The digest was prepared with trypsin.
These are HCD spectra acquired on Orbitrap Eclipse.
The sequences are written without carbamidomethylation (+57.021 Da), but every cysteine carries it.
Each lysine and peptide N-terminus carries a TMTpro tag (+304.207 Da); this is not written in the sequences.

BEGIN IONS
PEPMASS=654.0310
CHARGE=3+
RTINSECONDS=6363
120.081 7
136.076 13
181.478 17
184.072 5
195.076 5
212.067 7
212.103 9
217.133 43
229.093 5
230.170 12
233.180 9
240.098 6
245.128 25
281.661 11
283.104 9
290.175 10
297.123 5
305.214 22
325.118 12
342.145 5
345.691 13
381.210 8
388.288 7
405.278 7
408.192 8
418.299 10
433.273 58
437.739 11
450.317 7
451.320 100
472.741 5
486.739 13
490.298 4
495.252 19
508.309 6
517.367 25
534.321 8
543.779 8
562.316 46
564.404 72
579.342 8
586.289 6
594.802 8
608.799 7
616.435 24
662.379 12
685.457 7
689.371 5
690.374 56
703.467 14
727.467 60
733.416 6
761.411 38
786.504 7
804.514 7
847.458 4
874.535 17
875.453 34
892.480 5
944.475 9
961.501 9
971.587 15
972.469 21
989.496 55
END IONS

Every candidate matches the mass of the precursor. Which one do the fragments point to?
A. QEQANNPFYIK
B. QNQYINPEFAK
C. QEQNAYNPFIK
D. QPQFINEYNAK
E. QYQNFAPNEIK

Which one? A, QEQANNPFYIK. How many b and y ions does each candidate match? 11 for A, 2 for B, 6 for C, 2 for D and 3 for E.

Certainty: 0.99
Fragment annotation:
120.081 immonium F
136.076 immonium Y
212.103 NP internal
217.133 PF-CO internal
229.093 NN internal
245.128 PF internal
305.214 tag ion
405.278 a1
408.192 PFY internal
433.273 b1
451.320 y1
534.321 a2
562.316 b2
564.404 y2
662.379 a3
690.374 b3
727.467 y3
733.416 a4
761.411 b4
847.458 a5
874.535 y4
875.453 b5
961.501 a6
971.587 y5
972.469 b6-NH3
989.496 b6